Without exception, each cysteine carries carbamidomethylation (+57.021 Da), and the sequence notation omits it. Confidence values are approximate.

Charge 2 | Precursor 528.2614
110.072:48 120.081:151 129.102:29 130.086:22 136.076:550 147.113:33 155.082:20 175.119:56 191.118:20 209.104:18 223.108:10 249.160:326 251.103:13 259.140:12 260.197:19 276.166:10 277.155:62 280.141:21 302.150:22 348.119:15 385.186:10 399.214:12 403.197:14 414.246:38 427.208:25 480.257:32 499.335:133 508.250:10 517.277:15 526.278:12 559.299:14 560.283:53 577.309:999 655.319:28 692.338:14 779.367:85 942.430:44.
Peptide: LYSDPGFTR - high
Modified residues: none
Calculated monoisotopic mass: 1054.5084 Da
Mass error: -0.1 ppm
Matched intensity: 83%
Cleavages seen: 7 of 8
Peak annotations: 175.119 is y1 | 276.166 is y2 | 480.257 is y4 | 577.309 is y5 | 692.338 is y6 | 779.367 is y7 | 942.430 is y8 | 277.155 is b2 | 559.299 is y5-H2O | 560.283 is y5-NH3 | 249.160 is a2 | 155.082 is int(PG) | 223.108 is int(YS-CO) | 251.103 is int(YS) | 302.150 is int(PGF) | 403.197 is int(PGFT) | 120.081 is imm(F) | 136.076 is imm(Y)

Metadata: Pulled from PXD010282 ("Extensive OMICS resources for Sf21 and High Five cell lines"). Species in the dataset: Spodoptera frugiperda and Trichoplusia ni. The sample: strain: Sf21; material: cells; extract: tryptic peptides, high pH reversed-phase prefractionated; method: MaxQuant Andromeda peak list, HCD FTMS. The enzyme used for digestion was trypsin. Peaks come from MaxQuant's processed lists, in which most multiply charged fragments are given as 1+.